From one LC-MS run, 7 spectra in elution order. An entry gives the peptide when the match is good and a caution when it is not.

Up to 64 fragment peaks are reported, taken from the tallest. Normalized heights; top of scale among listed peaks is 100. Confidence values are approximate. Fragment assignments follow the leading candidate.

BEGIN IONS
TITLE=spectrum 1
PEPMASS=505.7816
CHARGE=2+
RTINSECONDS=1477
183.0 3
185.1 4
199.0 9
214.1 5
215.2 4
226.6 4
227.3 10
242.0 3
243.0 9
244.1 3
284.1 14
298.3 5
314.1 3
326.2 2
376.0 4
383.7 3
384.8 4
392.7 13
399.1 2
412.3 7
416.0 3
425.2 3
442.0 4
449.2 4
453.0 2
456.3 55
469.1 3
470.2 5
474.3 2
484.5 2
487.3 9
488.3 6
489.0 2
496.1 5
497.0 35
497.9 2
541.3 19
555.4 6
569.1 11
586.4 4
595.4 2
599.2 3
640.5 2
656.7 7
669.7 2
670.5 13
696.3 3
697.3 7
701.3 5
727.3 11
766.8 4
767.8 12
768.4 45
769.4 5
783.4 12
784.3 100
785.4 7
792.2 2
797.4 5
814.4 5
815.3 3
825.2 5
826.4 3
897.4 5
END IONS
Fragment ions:
284.1  y_2 +HK
697.3  y_6
314.1  b_3 +GQQ
640.5  b_6 +RAV
727.3  b_7 +S
541.3  y_5 or b_5
497.0  precursor-H2O++
Rank 1: GQQRAVSHK
Assignment confidence: 75%
Neutral mass: 1009.549 Da

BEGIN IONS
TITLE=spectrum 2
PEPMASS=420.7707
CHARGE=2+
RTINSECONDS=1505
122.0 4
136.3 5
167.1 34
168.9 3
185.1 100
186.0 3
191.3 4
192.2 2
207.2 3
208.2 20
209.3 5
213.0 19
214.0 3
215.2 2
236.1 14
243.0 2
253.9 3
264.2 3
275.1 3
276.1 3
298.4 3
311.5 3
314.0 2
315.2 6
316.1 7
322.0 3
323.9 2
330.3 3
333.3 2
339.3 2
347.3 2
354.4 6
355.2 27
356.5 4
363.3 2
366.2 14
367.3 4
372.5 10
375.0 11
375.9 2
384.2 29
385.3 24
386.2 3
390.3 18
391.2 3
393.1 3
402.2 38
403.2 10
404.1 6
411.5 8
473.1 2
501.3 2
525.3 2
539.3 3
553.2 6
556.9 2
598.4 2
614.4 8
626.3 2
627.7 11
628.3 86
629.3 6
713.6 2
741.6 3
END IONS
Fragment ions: none
Rank 1: no peptide assigned
Neutral mass: 839.527 Da

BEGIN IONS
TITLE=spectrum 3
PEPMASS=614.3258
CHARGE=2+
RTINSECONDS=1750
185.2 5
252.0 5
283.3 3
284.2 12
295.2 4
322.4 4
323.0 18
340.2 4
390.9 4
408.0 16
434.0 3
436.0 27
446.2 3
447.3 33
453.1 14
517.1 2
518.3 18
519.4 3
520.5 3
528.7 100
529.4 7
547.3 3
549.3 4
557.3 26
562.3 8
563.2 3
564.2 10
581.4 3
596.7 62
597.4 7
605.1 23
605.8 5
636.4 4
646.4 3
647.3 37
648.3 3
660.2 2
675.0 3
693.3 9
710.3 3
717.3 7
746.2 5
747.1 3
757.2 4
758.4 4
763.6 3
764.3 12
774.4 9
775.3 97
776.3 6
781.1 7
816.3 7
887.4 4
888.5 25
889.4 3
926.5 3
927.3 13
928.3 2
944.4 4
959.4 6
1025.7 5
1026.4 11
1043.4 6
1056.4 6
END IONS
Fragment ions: none
Rank 1: unknown
Neutral mass: 1226.637 Da

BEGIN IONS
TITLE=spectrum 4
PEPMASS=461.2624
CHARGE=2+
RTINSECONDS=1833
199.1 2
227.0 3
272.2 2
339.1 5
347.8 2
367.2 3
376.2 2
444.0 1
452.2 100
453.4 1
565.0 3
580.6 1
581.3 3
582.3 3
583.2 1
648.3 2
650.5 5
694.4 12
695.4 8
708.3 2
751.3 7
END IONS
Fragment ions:
694.4  y_5
347.8  y_5++
648.3  b_5
339.1  b_3-NH3
452.2  precursor-H2O++
Rank 1: NLKYEVR
Assignment confidence: 75%
Neutral mass: 920.510 Da

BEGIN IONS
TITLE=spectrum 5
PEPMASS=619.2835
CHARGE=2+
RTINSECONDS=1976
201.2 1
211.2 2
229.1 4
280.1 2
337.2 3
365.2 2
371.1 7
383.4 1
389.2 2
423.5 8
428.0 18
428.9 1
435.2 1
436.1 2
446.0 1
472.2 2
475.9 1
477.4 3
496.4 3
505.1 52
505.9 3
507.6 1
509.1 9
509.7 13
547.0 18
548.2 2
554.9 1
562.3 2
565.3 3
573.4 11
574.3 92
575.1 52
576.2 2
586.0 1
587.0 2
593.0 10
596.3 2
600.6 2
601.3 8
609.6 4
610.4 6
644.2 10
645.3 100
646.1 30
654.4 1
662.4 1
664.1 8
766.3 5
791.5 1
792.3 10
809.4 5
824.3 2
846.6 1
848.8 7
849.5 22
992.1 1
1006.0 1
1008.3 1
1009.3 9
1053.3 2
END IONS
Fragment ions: none
Rank 1: unknown
Neutral mass: 1236.552 Da

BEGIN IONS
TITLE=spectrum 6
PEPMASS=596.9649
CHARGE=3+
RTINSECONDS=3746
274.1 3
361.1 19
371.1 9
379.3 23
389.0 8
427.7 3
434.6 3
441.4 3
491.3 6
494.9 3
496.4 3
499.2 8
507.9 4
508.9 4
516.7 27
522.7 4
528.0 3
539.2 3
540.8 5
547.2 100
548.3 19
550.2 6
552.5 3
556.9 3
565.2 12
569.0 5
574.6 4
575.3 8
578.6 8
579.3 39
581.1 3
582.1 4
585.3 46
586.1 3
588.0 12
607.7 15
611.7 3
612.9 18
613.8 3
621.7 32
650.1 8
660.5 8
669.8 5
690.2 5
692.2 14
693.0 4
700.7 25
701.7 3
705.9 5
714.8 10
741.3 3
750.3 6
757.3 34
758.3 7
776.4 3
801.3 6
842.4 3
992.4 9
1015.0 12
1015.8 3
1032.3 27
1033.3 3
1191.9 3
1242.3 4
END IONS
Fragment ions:
274.1  y_2 +VR
361.1  y_3 +S
547.2  y_4 +W
757.3  y_6 +PI
379.3  y_6++
550.2  y_9++ +NNN
607.7  y_10++ +D
700.7  y_11++ +W
750.3  y_12++ +V
389.0  b_4
575.3  b_5 +W
690.2  b_6 +D
1032.3  b_9 +NNN
516.7  b_9++
565.2  b_10++ +P
1242.3  b_11 +I
621.7  b_11++
714.8  b_12++ +W
371.1  b_4-H2O
612.9  b_11-H2O++
692.2  y_11-NH3++ or y_11-H2O++
548.3  y_4 13C
1033.3  b_9 13C
Rank 1: TSTVWDNNNPIWSVR
Assignment confidence: 99%
PTMs: none; Neutral mass: 1787.873 Da; Residues whose order the peaks leave open: T1-T3, V14-R15

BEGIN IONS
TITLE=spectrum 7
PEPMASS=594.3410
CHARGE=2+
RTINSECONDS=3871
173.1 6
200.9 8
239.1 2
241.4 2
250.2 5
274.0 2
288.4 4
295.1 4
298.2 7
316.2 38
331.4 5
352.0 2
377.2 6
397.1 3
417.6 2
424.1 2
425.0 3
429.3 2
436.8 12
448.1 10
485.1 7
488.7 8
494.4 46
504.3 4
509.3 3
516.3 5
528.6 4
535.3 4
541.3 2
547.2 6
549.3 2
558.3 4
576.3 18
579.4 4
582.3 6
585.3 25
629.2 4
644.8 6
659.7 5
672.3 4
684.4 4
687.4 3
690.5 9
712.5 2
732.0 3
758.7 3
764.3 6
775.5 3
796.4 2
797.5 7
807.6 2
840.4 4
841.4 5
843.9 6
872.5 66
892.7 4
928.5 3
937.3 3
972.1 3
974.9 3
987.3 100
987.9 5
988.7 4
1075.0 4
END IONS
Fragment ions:
504.3  y_4
775.5  y_7 +ALS
872.5  y_8 +P
436.8  y_8++
987.3  y_9 +D
494.4  y_9++
200.9  b_2 +SI
316.2  b_3 +D
684.4  b_7
928.5  b_9 +ML
687.4  y_6-NH3
298.2  b_3-H2O
579.4  b_6-H2O
173.1  a_2
585.3  precursor-H2O++
Rank 1: SIDPALSMLIK
Assignment confidence: 70%
Neutral mass: 1186.667 Da

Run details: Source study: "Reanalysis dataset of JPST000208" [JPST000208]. Organism: Homo sapiens. Proteolytic enzyme: trypsin. Run on LTQ Orbitrap Velos. Fragment masses are of low resolution, good to about 0.5 m/z.